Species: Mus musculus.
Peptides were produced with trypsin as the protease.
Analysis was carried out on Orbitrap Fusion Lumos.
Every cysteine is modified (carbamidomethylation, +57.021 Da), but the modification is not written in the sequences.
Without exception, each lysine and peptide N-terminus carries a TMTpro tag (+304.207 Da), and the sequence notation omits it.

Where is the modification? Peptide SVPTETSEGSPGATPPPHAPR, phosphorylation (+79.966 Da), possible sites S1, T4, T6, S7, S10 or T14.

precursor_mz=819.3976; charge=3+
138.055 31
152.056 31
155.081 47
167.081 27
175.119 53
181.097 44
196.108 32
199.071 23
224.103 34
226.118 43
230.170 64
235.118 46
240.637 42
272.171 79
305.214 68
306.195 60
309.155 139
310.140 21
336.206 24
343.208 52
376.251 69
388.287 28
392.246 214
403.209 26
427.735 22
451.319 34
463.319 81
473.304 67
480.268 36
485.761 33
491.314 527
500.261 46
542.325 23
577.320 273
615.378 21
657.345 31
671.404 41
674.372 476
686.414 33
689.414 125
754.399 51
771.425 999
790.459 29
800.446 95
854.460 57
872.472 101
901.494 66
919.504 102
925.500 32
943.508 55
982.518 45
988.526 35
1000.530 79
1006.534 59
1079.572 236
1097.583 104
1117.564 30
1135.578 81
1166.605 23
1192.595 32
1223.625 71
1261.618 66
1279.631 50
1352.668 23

A modification at S10 accounts for b7 at 1006.534, b8 at 1135.578 and b9 at 1192.595, whereas one at S7 does not. Agreement with b6 at 919.504, b7 at 1006.534 and b8 at 1135.578 is found for S10 but not for T6. The observation of y8 at 872.472, y10 at 1000.530 and y11 at 1097.583 is consistent with S10 and inconsistent with T14. The modification is assigned to S10: SVPTETSEGS[Phospho]PGATPPPHAPR.

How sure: 0.95
Peak assignments: {"int PG": 155.081, "y1": 175.119, "int PGA": 226.118, "int PH": 235.118, "y4++": 240.637, "y2": 272.171, "cleaved tag": 305.214, "y3": 343.208, "b1": 392.246, "int PPHA": 403.209, "y8-H2O++": 427.735, "a2": 463.319, "b2-H2O": 473.304, "y4": 480.268, "b2": 491.314, "int PPPHA": 500.261, "y5": 577.320, "y6-NH3": 657.345, "b4-H2O": 671.404, "y6": 674.372, "b4": 689.414, "y7-NH3": 754.399, "y7": 771.425, "b5-H2O": 800.446, "y8-H2O": 854.460, "y8": 872.472, "b6-H2O": 901.494, "b6": 919.504, "y9-H2O": 925.500, "y9": 943.508, "y10-H2O": 982.518, "b7-H2O": 988.526, "y10": 1000.530, "b7": 1006.534, "y11-H2O": 1079.572, "y11": 1097.583, "b8-H2O": 1117.564, "b8": 1135.578, "y12-H3PO4": 1166.605, "b9": 1192.595, "y13-H3PO4": 1223.625, "b10-H3PO4": 1261.618, "y14-H3PO4": 1352.668}